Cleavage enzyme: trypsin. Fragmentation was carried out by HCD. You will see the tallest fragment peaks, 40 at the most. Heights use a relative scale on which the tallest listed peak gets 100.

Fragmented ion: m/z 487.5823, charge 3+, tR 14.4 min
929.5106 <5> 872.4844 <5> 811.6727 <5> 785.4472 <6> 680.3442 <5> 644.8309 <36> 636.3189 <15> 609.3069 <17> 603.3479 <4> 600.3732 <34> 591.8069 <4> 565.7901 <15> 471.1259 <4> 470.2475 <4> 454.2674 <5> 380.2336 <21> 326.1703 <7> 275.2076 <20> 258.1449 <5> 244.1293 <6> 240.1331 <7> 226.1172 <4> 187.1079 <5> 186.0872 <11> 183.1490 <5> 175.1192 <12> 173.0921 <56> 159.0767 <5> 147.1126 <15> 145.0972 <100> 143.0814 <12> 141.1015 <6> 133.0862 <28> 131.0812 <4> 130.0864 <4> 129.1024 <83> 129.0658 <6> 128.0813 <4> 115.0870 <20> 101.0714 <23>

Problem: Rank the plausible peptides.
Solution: TAASSNGSGQPLDKK (secure)

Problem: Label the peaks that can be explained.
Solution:
101.0714 → immonium Q
115.0870 → AA-CO internal
129.1024 → y1-H2O
130.0864 → y1-NH3
131.0812 → AS-CO internal
143.0814 → AA internal
145.0972 → a2
147.1126 → y1
159.0767 → AS internal
173.0921 → b2
186.0872 → GQ internal
187.1079 → y3-NH3^2+
226.1172 → b3-H2O
244.1293 → b3
275.2076 → y2
326.1703 → PLD internal
454.2674 → PLDK internal
565.7901 → y11^2+
600.3732 → y5
609.3069 → y12^2+
636.3189 → y13-NH3^2+
644.8309 → y13^2+
680.3442 → y14^2+
785.4472 → y7
872.4844 → y8
929.5106 → y9

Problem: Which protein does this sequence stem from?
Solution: Interferon-stimulated 20 kDa exonuclease-like 2 (ISG20L2, Q9H9L3), residues 81 to 95.

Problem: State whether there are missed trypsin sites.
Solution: Missed sites: 1, after K14.